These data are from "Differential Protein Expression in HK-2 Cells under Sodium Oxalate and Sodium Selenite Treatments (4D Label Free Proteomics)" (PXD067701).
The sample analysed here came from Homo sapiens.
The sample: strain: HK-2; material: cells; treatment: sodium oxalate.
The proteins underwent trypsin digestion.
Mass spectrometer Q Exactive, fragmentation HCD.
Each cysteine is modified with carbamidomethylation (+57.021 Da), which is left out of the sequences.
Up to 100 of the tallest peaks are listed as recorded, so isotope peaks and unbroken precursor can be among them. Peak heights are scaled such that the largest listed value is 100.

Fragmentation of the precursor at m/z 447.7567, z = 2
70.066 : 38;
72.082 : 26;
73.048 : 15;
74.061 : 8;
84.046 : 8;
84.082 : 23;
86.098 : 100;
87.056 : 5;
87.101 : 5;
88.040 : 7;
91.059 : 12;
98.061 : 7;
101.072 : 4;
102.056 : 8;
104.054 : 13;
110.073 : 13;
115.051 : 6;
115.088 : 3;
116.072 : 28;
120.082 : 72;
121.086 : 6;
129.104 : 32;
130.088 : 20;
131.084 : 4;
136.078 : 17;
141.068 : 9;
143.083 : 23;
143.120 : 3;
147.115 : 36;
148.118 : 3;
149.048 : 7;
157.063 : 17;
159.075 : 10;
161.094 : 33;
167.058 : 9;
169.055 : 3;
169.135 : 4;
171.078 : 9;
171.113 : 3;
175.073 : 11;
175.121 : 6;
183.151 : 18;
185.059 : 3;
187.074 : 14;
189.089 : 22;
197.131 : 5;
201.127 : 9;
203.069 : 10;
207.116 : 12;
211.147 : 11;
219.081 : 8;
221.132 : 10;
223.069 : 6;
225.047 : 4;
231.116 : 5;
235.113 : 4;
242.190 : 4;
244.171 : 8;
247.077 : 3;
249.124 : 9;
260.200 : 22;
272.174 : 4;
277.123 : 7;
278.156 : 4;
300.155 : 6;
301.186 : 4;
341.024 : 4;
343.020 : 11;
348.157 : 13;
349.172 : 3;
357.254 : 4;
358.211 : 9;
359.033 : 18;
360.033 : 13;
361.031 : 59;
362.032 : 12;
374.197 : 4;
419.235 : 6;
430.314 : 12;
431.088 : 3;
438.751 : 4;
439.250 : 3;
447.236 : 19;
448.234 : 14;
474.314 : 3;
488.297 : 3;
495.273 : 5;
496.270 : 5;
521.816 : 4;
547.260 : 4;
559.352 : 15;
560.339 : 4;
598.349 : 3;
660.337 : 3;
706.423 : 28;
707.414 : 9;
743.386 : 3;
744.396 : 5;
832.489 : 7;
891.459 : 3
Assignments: 147.115: y1 +K, 260.200: y2 +L, 559.352: y5 +EAV, 706.423: y6 +F, 189.089: b2 +ST, 129.104: y1-H2O, 130.088: y1-NH3, 242.190: y2-H2O, 171.078: b2-H2O, 161.094: a2, 438.751: precursor-H2O^2+, 348.157: int. FEA, 72.082: imm V, 74.061: imm T, 84.046: imm E-H2O, 84.082: imm K-NH3, 86.098: imm L/I, 102.056: imm E, 120.082: imm F, 87.101: imm L/I 13C, 121.086: imm F 13C, 148.118: y1 13C, 439.250: precursor-H2O^2+ 13C
Putative peptide: STFEAVLK
Confidence: almost certain, 98%
Modified residues: none | Calculated monoisotopic mass: 893.4858 Da | Bonds covered: 4 of 7 | Protein: Ras-related protein Rab-32 (RAB32, Q13637) | Residues: 112-119 | Organism: Homo sapiens | Peptide ends: one end was not made by the enzyme